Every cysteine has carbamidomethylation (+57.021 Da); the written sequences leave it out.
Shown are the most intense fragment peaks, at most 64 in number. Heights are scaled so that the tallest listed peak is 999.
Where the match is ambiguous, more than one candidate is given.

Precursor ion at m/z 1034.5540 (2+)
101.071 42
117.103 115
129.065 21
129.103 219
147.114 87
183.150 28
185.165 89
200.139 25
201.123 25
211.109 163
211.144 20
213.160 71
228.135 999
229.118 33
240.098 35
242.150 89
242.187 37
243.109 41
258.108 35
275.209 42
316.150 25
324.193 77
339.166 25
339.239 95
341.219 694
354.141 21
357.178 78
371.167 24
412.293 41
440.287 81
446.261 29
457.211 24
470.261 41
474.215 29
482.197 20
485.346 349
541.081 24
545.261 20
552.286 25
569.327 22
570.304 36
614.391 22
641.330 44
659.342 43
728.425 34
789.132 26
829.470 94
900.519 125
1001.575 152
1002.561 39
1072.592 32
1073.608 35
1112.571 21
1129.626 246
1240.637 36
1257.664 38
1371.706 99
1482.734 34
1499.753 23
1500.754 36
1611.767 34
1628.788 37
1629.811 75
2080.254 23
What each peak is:
147.114: y1 +K
275.209: y2 +K
485.346: y4 +PL
614.391: y5 +E
728.425: y6 +N
829.470: y7 +T
900.519: y8 +A
1001.575: y9 +T
1072.592: y10 +A
1129.626: y11 +G
1257.664: y12 +Q
1371.706: y13 +N
1499.753: y14 +Q
228.135: b2 +VQ
341.219: b3 +L
440.287: b4 +V
569.327: b5 +E
129.103: y1-18
1240.637: y12-17
1482.734: y14-17
1611.767: y15-17
211.109: b2-17
324.193: b3-17
200.139: a2
412.293: a4
129.065: int GA
183.150: int PL-28
185.165: int LV-28
201.123: int VE-28
211.144: int PL
213.160: int LV
229.118: int VE
240.098: int EQ-18
242.150: int QL
242.187: int LK
243.109: int QN
258.108: int EQ
339.166: int VEQ-18
339.239: int PLK
357.178: int VEQ
371.167: int QNQ
470.261: int QLVE
101.071: immonium Q
1500.754: y14 13C
ID: VQLVEQNQGATATNEPLKK
ID confidence: 99%
Molecular formula: C88H150N26O31; Monoisotopic mass: 2067.0960 Da; Intensity explained: 87%; Bond coverage: 16 of 18; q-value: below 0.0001; From protein: NADH-ubiquinone oxidoreductase 78 kDa subunit, mitochondrial (nuo78, P24918); Position in protein: 674-692; Species: Neurospora crassa; Observed mass: 2067.093 Da; Order taken from the database: V1-Q2, P16-L17

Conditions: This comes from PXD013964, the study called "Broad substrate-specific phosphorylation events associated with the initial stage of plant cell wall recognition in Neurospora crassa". Organism(s): Neurospora crassa. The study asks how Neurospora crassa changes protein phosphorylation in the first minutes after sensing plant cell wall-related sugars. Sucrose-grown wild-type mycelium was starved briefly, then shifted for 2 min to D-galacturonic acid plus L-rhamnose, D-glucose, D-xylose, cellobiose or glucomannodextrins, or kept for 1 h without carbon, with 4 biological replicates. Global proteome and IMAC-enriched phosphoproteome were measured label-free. Proteolytic enzyme: trypsin. The instrument used was Q Exactive.